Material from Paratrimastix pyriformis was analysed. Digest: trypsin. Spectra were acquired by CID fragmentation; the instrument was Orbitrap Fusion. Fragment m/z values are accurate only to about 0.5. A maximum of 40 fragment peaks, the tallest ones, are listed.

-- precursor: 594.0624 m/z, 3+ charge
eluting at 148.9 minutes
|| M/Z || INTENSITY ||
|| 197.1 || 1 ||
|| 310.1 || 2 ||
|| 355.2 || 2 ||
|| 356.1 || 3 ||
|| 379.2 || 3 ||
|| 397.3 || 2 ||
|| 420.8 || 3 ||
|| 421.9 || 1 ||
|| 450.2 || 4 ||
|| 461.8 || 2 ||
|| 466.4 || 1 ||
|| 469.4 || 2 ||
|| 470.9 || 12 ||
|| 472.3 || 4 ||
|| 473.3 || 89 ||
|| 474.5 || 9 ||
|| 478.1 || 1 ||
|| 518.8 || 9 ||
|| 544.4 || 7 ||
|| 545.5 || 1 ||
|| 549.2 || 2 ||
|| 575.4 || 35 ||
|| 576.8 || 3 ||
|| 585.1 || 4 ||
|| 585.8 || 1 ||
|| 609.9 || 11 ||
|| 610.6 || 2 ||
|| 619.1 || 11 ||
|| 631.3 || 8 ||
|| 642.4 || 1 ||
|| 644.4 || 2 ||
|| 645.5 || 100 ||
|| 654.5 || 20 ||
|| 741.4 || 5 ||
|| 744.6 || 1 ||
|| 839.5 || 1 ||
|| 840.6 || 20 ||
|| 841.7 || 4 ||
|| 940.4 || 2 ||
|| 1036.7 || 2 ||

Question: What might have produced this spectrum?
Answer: (+229.16)-LSVLVVPVLSAPK(+229.16)
Certainty: 99%
Other candidates: none

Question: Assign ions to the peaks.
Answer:
b11-H2O^2	645.5
y2	473.3
b9^2	575.4
b6	840.6
b11^2	654.5
y7^2	470.9
b10-H2O^2	609.9
b10^2	619.1
b8^2	518.8
y2 M+1	474.5
y4	631.3
y3	544.4
b5	741.4
b6 M+1	841.7
b6^2	420.8
b7^2	469.4
b8	1036.7
b4	642.4
y3 M+1	545.5

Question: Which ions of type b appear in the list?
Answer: b4, b5, b6, b7, b8, b9, b10 and b11.

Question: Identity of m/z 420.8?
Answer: For m/z 420.8, the assignment is b6^2: the first 6 residues (LSVLVV), charge 2+.

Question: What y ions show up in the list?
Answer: y2, y3, y4 and y7.